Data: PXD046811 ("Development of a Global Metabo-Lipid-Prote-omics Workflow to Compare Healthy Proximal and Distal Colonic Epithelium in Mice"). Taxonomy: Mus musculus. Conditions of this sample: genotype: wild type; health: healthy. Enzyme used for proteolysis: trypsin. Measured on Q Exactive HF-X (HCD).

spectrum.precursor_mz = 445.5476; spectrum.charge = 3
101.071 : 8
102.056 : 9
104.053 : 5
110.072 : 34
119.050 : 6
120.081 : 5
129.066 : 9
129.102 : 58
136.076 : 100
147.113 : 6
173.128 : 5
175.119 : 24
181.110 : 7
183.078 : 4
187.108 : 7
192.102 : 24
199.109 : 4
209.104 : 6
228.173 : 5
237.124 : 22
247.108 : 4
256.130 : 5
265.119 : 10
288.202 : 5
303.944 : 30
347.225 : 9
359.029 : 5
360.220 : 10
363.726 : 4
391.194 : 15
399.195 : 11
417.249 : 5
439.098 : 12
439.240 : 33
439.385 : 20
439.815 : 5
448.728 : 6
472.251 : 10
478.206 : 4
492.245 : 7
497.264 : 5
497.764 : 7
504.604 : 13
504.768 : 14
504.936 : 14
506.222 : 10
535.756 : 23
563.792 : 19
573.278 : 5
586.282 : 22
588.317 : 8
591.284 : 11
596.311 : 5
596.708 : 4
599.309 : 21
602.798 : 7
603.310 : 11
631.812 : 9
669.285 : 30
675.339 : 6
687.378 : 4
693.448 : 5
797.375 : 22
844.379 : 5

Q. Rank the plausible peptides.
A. YTSSVKYDSER (almost certain)

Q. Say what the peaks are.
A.
| m/z | ion |
|---|---|
| 102.056 | imm E |
| 136.076 | imm Y |
| 175.119 | y1 |
| 237.124 | a2 |
| 247.108 | b2-H2O |
| 265.119 | b2 |
| 391.194 | y3 |
| 399.195 | y6^2+ |
| 448.728 | y7^2+ |
| 492.245 | y8^2+ |
| 506.222 | y4 |
| 535.756 | y9^2+ |
| 586.282 | y10^2+ |
| 669.285 | y5 |
| 797.375 | y6 |

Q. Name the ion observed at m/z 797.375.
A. The identity of the m/z 797.375 peak is y6: the last 6 residues (KYDSER), charge 1+.

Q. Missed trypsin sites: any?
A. The count is 1, after K6.

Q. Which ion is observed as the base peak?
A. Ion: imm Y. m/z: 136.076. Corresponds to the immonium ion of tyrosine.

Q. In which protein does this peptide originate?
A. Refilin-B (Rflnb, Q5SVD0), residues 108 to 118.